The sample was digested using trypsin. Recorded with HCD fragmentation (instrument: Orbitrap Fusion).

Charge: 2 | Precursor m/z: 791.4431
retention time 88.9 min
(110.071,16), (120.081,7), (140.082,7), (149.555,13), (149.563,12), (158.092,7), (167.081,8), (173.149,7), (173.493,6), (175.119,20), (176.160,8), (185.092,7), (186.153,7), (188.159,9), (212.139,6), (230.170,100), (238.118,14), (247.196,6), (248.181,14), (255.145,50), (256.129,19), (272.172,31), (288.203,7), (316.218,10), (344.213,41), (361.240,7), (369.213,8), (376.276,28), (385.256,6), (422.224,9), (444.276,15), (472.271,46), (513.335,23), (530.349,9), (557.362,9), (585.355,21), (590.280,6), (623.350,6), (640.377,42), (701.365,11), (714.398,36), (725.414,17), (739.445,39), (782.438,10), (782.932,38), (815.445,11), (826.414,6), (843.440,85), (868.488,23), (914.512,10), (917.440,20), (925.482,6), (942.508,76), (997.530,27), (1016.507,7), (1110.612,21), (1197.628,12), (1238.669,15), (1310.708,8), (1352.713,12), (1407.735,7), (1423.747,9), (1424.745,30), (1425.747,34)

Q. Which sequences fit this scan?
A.
#1 [TMT6plex]-NQLEEVPSALPR 99%

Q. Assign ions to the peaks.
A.
y1-NH3 158.092
PS-H2O internal 167.081
y1 175.119
PS internal 185.092
cleaved tag 230.170
PSA-H2O internal 238.118
y2-NH3 255.145
PSA internal 256.129
y2 272.172
a1 316.218
b1 344.213
PSAL internal 369.213
y3 385.256
a2 444.276
b2 472.271
a3 557.362
b3 585.355
y6-NH3 623.350
y6 640.377
b4 714.398
y7 739.445
prec-H2O 2+ 782.438
prec-NH3 2+ 782.932
a5 815.445
b5-NH3 826.414
b5 843.440
y8 868.488
a6 914.512
b6-NH3 925.482
b6 942.508
y9 997.530
y10 1110.612
b9 1197.628
y11 1238.669
b10 1310.708
Likely co-fragmented peptide: [TMT6plex]-VGGEESEVTVEGLEPDHK[TMT6plex], charge 3, m/z 790.41; its peaks: y1 376.276, y2 513.335, b5 701.365, y4 725.414, b7 917.440, b8 1016.507